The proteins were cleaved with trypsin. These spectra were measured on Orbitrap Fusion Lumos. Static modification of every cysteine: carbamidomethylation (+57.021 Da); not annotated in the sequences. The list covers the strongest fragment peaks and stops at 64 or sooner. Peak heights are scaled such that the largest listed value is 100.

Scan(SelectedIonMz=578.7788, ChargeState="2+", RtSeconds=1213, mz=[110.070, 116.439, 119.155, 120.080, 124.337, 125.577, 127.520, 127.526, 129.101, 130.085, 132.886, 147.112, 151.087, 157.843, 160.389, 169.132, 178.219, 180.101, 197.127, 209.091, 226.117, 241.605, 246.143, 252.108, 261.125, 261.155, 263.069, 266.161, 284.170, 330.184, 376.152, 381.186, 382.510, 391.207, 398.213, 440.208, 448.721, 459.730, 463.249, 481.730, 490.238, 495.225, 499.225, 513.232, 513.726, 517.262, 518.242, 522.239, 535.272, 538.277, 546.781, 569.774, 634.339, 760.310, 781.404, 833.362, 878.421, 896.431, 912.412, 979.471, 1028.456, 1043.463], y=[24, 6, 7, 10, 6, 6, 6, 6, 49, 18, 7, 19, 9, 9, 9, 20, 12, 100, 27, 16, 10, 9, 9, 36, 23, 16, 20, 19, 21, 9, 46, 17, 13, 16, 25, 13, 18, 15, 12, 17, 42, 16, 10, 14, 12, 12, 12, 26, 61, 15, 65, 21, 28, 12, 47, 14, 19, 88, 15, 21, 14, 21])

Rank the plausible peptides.
IM(ox)DFVHNHK
Match confidence: near certain, 99%

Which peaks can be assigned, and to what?
147.112 y1
284.170 y2
398.213 y3
535.272 y4
634.339 y5
781.404 y6
391.207 y6++
896.431 y7
448.721 y7++
1043.463 y8
522.239 y8++
261.125 b2
376.152 b3
129.101 y1-H2O
130.085 y1-NH3
266.161 y2-H2O
381.186 y3-NH3
517.262 y4-H2O
518.242 y4-NH3
878.421 y7-H2O
440.208 y7-NH3++
979.471 y8-CH4SO
490.238 y8-CH4SO++
513.232 y8-H2O++
513.726 y8-NH3++
197.127 b2-CH4SO
546.781 p-CH4SO++
569.774 p-H2O++
252.108 int(HN)
263.069 int(M(ox)D)
499.225 int(DFVH)
110.070 H immonium
120.080 F immonium